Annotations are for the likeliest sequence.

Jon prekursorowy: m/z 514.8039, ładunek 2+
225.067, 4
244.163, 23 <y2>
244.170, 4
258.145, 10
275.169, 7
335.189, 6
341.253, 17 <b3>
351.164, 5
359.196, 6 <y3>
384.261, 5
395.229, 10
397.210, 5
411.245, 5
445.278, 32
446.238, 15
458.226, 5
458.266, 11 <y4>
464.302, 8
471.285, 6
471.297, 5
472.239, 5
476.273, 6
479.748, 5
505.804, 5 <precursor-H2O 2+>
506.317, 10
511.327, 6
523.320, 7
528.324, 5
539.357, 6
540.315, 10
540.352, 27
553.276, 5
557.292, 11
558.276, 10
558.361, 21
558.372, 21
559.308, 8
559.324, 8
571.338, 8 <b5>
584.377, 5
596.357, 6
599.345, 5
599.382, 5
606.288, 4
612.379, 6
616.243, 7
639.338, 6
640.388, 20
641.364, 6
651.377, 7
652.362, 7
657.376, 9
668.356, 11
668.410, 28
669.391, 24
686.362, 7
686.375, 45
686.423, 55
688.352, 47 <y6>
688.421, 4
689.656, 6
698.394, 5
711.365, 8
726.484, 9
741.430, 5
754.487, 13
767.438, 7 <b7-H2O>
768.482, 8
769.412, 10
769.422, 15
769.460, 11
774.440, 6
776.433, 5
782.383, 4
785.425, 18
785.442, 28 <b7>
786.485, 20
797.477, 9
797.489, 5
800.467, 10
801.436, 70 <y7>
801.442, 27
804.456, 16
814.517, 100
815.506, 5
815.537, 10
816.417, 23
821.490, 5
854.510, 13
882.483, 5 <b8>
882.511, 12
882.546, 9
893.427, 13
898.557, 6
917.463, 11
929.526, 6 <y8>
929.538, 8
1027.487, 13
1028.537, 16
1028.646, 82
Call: VKLTEVN(deam)PK
Certainty: firm
PTMs: deamidation on N7
Molecular formula: C46H81N11O15
Calculated monoisotopic mass: 1027.5914 Da
Error: +1.8 ppm
Share of listed intensity explained: 17%
Neutral mass: 1027.593 Da
Residues the ladder does not order: T4-E5

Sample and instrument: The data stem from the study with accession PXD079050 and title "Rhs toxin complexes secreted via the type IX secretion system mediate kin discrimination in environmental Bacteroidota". Species: Chryseobacterium nematophagum. The sample: material: culture supernatant (secreted proteins); time: overnight culture; extract: TCA precipitation. The protease used was trypsin. The data come from timsTOF HT.